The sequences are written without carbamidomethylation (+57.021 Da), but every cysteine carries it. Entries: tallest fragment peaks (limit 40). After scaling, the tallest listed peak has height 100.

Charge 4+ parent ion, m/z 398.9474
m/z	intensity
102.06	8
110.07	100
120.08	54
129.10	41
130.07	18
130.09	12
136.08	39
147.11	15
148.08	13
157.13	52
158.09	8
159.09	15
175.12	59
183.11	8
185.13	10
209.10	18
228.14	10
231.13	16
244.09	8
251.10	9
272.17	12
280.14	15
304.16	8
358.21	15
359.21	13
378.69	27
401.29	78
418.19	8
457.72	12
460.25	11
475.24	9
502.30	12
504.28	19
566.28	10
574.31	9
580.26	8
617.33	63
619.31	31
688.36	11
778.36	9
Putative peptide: AAHWNVGTHDTVER (99%)
PTMs: none
Mass error: +7.1 ppm
Explained intensity: 35%
Bond coverage: 8 of 13
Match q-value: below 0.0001
Source protein: Ion-transporting P-type ATPase (SPF1, Q59Q34)
Location: 551-564
Species: Candida albicans
Observed mass: 1591.760 Da
Annotated peaks: imm E 102.06; imm H 110.07; y1-NH3 158.09; imm W 159.09; y1 175.12; b3 280.14; y2 304.16; y6²⁺ 378.69; y8²⁺ 457.72; y4 504.28; b5 580.26; y5 619.31

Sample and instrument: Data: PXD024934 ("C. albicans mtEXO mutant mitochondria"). The sample was taken from Candida albicans. Sample conditions: material: isolated mitochondria; extract: FASP trypsin digest. Digest: trypsin. Instrument: LTQ Orbitrap Elite; fragmentation: HCD.